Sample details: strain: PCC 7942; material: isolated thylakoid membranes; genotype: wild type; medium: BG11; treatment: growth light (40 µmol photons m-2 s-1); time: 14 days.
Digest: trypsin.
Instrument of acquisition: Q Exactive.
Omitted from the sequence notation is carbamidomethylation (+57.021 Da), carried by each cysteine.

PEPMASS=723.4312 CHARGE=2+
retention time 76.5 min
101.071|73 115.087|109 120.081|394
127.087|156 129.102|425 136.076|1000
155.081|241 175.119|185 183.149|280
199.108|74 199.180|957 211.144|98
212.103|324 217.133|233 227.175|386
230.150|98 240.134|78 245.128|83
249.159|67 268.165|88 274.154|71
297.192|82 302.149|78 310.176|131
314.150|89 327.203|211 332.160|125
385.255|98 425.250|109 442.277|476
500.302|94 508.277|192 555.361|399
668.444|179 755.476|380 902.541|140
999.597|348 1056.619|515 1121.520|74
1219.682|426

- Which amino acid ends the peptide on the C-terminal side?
  R, arginine.

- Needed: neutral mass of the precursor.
  It comes to 1444.848 Da, via (m/z − 1.00728) × 2.

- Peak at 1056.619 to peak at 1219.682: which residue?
  Gap 163.063: tyrosine (Y), residue mass 163.063.

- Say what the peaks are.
  y(1) 175.12
y(3) 385.26
y(4) 442.28
y(5) 555.36
y(6) 668.44
y(7) 755.48
y(8) 902.54
y(9) 999.60
y(9) 2+ 500.30
y(10) 1056.62
y(11) 1219.68
b(2) 227.18
y(4)-NH3 425.25
a(2) 199.18
int(GP-CO) 127.09
int(GP) 155.08
int(PL-CO) 183.15
int(PL) 211.14
int(PF-CO) 217.13
int(PF) 245.13
int(LGP) 268.17
int(GPF) 302.15
int(PFS-H2O) 314.15
int(PFS) 332.16
immonium F 120.08
immonium Y 136.08

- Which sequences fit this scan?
  1. LLYGPFSILGPLR (prob. 99%)

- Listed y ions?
  y1, y3, y4, y5, y6, y7, y8, y9, y10 and y11.

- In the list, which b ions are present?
  b2.

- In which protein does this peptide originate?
  Photosystem I reaction center subunit XI (psaL, P95822), residues 57 to 69.

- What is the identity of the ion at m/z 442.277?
  The peak at m/z 442.277 is y(4): the last 4 residues (GPLR), charge 1+.